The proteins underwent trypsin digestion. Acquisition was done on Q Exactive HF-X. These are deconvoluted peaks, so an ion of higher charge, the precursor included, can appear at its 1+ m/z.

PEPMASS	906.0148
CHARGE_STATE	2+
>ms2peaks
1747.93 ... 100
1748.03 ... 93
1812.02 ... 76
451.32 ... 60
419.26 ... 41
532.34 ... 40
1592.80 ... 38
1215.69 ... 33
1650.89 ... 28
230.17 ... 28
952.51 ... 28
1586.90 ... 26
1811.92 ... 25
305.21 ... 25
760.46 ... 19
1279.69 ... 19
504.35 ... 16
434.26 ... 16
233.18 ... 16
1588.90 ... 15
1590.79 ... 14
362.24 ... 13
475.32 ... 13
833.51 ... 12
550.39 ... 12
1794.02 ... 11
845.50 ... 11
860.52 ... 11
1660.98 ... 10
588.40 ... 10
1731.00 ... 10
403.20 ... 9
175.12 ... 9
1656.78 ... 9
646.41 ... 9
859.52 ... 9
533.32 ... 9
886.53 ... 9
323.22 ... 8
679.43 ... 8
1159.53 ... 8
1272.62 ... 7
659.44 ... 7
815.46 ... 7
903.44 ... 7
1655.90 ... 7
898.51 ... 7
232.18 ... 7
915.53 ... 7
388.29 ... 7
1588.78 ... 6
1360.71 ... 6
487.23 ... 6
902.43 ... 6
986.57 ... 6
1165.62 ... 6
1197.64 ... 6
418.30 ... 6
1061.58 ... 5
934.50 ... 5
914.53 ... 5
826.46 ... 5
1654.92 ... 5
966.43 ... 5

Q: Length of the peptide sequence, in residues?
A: 11 residues.

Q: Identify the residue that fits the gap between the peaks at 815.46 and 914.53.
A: Gap 99.07: valine (V), residue mass 99.07.

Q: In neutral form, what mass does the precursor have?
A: It comes to 1810.015 Da, via (m/z − 1.00728) × 2.

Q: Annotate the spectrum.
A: 451.32 is y1, 550.39 is y2, 679.43 is y3, 826.46 is y4, 1279.69 is y9, 419.26 is b1, 532.34 is b2, 815.46 is b5, 914.53 is b6, 1360.71 is b10, 833.51 is y5-CH4SO, 1215.69 is y9-CH4SO, 1197.64 is b9-CH4SO, 504.35 is a2, 886.53 is a6, 305.21 is whole tag

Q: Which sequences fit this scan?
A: {"(tmtpro)-NLPEGVAM(ox)EVK(tmtpro)": "high, 99%"}

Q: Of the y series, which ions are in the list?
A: y1, y2, y3, y4 and y9.

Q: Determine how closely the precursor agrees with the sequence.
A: theoretical_mz=906.0151; error=-0.3 ppm.